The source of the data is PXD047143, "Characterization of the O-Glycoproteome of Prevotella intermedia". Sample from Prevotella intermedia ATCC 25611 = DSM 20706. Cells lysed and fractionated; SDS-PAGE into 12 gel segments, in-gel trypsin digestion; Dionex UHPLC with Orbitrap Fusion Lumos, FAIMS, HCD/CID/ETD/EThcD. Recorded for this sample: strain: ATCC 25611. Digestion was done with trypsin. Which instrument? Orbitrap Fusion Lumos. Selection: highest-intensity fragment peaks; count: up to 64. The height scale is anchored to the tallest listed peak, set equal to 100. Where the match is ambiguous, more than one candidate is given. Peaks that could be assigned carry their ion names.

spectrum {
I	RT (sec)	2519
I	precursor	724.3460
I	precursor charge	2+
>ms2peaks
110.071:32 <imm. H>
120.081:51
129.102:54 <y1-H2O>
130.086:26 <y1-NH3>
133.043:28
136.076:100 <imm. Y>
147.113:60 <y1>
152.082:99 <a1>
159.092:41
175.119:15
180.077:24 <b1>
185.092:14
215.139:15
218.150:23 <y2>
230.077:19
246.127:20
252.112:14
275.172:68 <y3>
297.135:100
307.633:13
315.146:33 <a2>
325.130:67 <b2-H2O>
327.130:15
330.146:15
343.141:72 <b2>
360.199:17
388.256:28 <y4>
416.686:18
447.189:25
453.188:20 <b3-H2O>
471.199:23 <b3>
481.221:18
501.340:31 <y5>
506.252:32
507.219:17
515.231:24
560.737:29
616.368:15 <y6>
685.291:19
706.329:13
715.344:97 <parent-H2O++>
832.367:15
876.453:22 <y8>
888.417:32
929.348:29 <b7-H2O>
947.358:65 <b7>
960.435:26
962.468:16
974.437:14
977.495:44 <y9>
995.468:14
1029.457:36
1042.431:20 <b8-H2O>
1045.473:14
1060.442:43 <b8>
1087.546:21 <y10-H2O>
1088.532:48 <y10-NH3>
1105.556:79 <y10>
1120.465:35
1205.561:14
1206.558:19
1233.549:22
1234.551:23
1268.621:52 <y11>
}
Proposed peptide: (+42.01)-HYQTMEDLLGAK - probable, 90%
Monoisotopic mass: 1446.6813 Da; Precursor mass error: -2.7 ppm; Intensity explained: 60%; Backbone bonds with an ion: 10 of 11; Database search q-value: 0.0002; Order taken from the database: M5-E6